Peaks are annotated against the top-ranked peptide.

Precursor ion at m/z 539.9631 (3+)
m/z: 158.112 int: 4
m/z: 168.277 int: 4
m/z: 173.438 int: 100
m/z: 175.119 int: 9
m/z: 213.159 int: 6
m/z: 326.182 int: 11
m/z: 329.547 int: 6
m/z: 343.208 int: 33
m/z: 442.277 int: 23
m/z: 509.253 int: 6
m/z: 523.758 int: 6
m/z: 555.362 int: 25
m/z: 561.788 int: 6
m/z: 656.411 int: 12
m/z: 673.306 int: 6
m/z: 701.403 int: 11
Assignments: 175.119 = y1 | 343.208 = y3 | 442.277 = y4 | 555.362 = y5 | 656.411 = y6 | 701.403 = y12^2 | 326.182 = y3-17 | 213.159 = int(IV)
Candidate: TDKRYPNSTIVPAR - 90%
Formula: C70H116N22O22; Error: +2.5 ppm; Explained intensity: 48%; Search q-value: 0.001; Source protein: Transcriptional regulator, SorC family (cggR, Q181U1); Measured neutral mass: 1616.867 Da; Residues whose order the peaks leave open: T1-D2, K3-S8, P12-A13

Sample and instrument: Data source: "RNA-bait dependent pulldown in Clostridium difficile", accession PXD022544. Sample organism: Clostridioides difficile 630. Sample conditions: strain: 630; material: cell lysate; extract: RNA-bait pull-down eluate (streptavidin beads). The protein sample was treated with trypsin for digestion. These are HCD spectra acquired on Orbitrap Fusion.